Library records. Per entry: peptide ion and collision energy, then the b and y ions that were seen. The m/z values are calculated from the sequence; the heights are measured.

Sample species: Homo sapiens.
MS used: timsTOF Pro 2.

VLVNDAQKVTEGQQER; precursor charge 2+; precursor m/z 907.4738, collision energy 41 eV
312.228 = 419 b3
432.220 = 629 y3
541.298 = 645 b5
617.300 = 210 y5
746.343 = 661 y6
847.390 = 823 y7
946.459 = 791 y8
1074.554 = 177 y9
1273.650 = 1000 y11
1388.676 = 823 y12
1639.829 = 936 b15

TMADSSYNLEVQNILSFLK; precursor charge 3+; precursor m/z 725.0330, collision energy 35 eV
407.265 = 272 y3
419.159 = 655 b4
494.297 = 630 y4
506.192 = 1000 b5
593.224 = 543 b6
607.381 = 852 y5
720.465 = 704 y6
834.508 = 259 y7
870.330 = 136 b8
962.567 = 160 y8
983.414 = 963 b9
1061.635 = 148 y9
1112.456 = 123 b10
1190.678 = 432 y10
1211.525 = 136 b11
1303.762 = 296 y11

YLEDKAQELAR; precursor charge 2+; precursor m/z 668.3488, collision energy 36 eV
277.155 = 280 b2
359.240 = 422 y3
406.197 = 329 b3
488.283 = 342 y4
521.224 = 155 b4
616.341 = 1000 y5
649.319 = 342 b5
687.378 = 783 y6
720.356 = 292 b6
815.473 = 335 y7
848.415 = 130 b7
930.500 = 261 y8
977.457 = 68 b8
1059.543 = 497 y9
1090.542 = 174 b9
1161.579 = 230 b10
1172.627 = 137 y10

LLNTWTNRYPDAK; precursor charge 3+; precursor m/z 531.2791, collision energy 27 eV
430.230 = 495 y4
482.746 = 514 y8^2+
575.786 = 193 y9^2+
593.293 = 293 y5
626.309 = 605 y10^2+
683.331 = 1000 y11^2+
739.873 = 514 y12^2+
749.394 = 468 y6
964.485 = 266 y8
1150.564 = 504 y9

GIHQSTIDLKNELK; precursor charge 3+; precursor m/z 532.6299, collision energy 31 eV
260.197 = 107 y2
308.172 = 97 b3
312.659 = 427 b6^2+
372.734 = 485 y6^2+
389.239 = 728 y3
426.714 = 223 b8^2+
436.230 = 1000 b4
503.282 = 233 y4
523.262 = 456 b5
537.314 = 456 y9^2+
547.304 = 136 b10^2+
580.830 = 107 y10^2+
624.310 = 330 b6
631.377 = 233 y5
668.846 = 117 b12^2+
713.388 = 641 y12^2+
737.394 = 612 b7
744.461 = 281 y6
852.421 = 350 b8
859.488 = 281 y7
965.505 = 748 b9
972.572 = 214 y8
1073.620 = 252 y9
1093.600 = 97 b10
1160.652 = 117 y10